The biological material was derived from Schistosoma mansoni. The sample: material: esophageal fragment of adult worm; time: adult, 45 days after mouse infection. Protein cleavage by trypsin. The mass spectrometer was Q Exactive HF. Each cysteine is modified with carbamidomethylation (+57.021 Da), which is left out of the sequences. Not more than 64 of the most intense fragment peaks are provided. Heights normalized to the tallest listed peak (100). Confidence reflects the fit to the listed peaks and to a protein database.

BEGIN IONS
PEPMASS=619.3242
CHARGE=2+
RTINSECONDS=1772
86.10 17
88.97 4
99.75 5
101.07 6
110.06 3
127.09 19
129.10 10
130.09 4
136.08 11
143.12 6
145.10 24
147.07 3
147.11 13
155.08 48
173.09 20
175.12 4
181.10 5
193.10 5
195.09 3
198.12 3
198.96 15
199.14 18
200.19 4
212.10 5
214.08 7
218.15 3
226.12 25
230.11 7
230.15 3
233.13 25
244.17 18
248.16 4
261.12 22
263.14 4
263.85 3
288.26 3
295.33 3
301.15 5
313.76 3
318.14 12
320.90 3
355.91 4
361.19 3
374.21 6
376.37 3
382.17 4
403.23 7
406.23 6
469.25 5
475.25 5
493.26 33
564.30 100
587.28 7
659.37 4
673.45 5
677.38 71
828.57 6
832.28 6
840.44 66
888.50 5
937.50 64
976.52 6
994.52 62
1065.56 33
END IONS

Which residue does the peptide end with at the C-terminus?
Lysine (K)

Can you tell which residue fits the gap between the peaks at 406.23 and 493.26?
A residue mass of 87.03, that of serine (S), matches the observed gap of 87.03.

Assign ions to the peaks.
[(147.11, "y1 +K"), (248.16, "y2 +T"), (406.23, "y4 +GT"), (493.26, "y5 +S"), (564.30, "y6 +A"), (677.38, "y7 +I"), (840.44, "y8 +Y"), (937.50, "y9 +P"), (469.25, "y9²⁺"), (994.52, "y10 +G"), (1065.56, "y11 +A"), (173.09, "b2 +AT"), (301.15, "b4 +AG"), (129.10, "y1-H2O"), (130.09, "y1-NH3"), (230.15, "y2-H2O"), (475.25, "y5-H2O"), (659.37, "y7-H2O"), (976.52, "y10-H2O"), (155.08, "b2-H2O"), (226.12, "b3-H2O"), (145.10, "a2"), (212.10, "internal-TAG-H2O"), (230.11, "internal-TAG"), (233.13, "internal-PY-CO"), (261.12, "internal-PY"), (318.14, "internal-GPY"), (374.21, "internal-PYI"), (86.10, "imm(L/I)"), (136.08, "imm(Y)")]

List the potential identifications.
ATAGPYIASGTTK, probability 0.99

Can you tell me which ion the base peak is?
Peak m/z 564.30 -> y6: the last 6 residues (ASGTTK), charge 1+.